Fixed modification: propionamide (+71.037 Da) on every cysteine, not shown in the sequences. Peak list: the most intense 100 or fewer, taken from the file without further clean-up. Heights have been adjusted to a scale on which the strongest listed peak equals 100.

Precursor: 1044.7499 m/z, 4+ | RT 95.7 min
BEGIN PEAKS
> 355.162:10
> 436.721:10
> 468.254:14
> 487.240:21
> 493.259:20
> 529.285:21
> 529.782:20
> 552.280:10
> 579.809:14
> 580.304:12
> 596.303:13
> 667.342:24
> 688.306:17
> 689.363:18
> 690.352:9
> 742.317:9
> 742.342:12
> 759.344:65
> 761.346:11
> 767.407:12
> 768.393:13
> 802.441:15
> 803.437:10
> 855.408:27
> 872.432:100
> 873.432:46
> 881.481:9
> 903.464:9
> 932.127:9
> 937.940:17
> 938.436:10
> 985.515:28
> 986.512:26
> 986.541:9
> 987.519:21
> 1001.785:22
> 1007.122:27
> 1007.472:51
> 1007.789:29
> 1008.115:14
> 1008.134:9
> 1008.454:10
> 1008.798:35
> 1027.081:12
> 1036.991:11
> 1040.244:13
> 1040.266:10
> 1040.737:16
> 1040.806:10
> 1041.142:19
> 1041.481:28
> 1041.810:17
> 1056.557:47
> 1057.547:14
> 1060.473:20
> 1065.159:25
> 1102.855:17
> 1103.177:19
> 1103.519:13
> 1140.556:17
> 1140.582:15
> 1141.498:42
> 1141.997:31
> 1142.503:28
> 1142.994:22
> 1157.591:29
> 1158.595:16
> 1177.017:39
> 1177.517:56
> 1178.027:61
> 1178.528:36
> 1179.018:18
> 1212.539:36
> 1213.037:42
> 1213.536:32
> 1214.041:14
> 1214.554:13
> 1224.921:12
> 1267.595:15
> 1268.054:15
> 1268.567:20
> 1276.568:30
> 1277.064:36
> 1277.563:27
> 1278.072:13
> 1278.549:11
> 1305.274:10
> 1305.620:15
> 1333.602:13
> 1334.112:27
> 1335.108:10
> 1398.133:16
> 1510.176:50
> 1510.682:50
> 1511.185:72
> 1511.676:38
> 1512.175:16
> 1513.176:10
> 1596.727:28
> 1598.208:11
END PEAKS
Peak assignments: 689.363 y6; 802.441 y7; 937.940 y16++; 1141.498 y19++; 761.346 y19+++; 1177.017 y20++; 1212.539 y21++; 1276.568 y22++; 1510.176 y26++; 1007.122 y26+++; 1040.806 y27+++; 487.240 b4; 688.306 b6; 759.344 b7; 872.432 b8; 985.515 b9; 1056.557 b10; 1157.591 b11; 1268.054 y22-NH3++; 742.317 b7-NH3; 855.408 b8-NH3; 1140.582 b11-NH3; 1040.244 precursor-H2O++++; 355.162 internal PEQ; 596.303 internal PEQLQ; 667.342 internal PEQLQA; 803.437 y7 M+1; 873.432 b8 M+1; 938.436 y16++ M+1; 986.512 b9 M+1; 987.519 b9 M+2; 1041.142 y27+++ M+1; 1041.481 y27+++ M+2; 1041.810 y27+++ M+3; 1141.997 y19++ M+1; 1142.503 y19++ M+2; 1158.595 b11 M+1; 1177.517 y20++ M+1; 1178.027 y20++ M+2; 1178.528 y20++ M+3; 1213.037 y21++ M+1; 1213.536 y21++ M+2; 1214.041 y21++ M+3; 1268.567 y22-NH3++ M+1; 1277.064 y22++ M+1; 1277.563 y22++ M+2; 1278.072 y22++ M+3; 1510.682 y26++ M+1; 1511.185 y26++ M+2; 1511.676 y26++ M+3
Peptide matches: {"ACLQNSAIIATPEQLQAAYEDGFHQCDAGWLADQTVR": "90%"}
Modified residues: only the fixed ones; Molecular formula: C180H275N51O60S2; Calculated monoisotopic mass: 4174.9477 Da; Cleavages seen: 14 of 36; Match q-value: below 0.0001; Species: Homo sapiens; Residues whose order the peaks leave open: A1-Q4, N5-S6, P12-L15, Y19-D21, G22-W30, A32-R37

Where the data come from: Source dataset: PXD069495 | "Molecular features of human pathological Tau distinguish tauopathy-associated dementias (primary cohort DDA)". Material from Homo sapiens was analysed. Experimental condition: material: cerebral cortex; clinical group: Alzheimer disease; extract: sarkosyl-insoluble fraction. Peptides were generated by digestion with trypsin. Data acquired on timsTOF Pro.